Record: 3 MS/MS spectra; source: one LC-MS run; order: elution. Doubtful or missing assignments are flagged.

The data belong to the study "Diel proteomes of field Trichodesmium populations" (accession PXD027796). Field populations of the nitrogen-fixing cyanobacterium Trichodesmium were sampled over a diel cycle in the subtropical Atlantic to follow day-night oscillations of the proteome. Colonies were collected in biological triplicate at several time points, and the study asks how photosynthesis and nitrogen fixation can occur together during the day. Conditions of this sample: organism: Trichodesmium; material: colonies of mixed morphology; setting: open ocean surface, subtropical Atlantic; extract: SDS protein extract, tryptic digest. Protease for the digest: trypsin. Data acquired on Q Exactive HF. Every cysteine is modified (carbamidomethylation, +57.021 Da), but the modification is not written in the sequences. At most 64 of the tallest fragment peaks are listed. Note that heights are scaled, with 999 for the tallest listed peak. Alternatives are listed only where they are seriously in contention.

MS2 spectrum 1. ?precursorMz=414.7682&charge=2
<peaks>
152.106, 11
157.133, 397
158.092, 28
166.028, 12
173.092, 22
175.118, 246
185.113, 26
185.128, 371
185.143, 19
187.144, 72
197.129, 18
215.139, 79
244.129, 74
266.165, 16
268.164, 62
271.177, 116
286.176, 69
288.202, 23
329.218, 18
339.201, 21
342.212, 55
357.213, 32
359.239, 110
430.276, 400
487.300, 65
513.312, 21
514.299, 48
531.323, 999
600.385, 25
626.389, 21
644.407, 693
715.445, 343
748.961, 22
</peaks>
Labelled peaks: y1 +R = 175.118, y2 +I = 288.202, y3 +A = 359.239, y4 +A = 430.276, y5 +T = 531.323, y5^2 = 266.165, y6 +I = 644.407, y7 +A = 715.445, b2 +LA = 185.128, y1-17 = 158.092, y2-17 = 271.177, y3-17 = 342.212, y5-18 = 513.312, y5-17 = 514.299, a2 = 157.133, internal TA = 173.092, internal IT-28 = 187.144, internal IT-18 = 197.129, internal IT = 215.139, internal TAA = 244.129, internal AIT-18 = 268.164, internal AIT = 286.176, internal AITA = 357.213
ID: LAITAAIR (prob. 99%)
Order not fixed by the main ion series: none

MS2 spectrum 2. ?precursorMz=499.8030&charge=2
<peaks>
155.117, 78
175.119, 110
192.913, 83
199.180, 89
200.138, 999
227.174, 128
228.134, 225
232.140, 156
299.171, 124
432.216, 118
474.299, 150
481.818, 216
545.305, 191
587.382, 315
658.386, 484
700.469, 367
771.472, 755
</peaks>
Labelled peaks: y1 +R = 175.119, y2 +G = 232.140, y4 +AE = 432.216, y5 +L = 545.305, y6 +L = 658.386, y7 +L = 771.472, b2 +NI = 228.134, a2 = 200.138, internal IL-28 = 199.180, internal IL = 227.174
ID: NILLLAEGR (prob. 95%)
Order not fixed by the main ion series: N1-I2, A6-E7

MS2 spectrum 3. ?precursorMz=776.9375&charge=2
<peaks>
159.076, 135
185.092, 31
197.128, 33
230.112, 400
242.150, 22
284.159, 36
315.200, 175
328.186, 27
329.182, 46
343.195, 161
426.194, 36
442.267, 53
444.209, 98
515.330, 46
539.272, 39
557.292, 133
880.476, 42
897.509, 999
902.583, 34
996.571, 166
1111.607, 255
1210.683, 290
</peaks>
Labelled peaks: y8 = 996.571, y9 +D = 1111.607, y10 +V = 1210.683, b2 +GT = 159.076, b3 +A = 230.112, b4 +I = 343.195, b5 +V = 442.267, b6 +D = 557.292, b6-18 = 539.272, a4 = 315.200, internal IVD = 328.186
ID: GTAIVDKPKAPNWR (prob. 65%)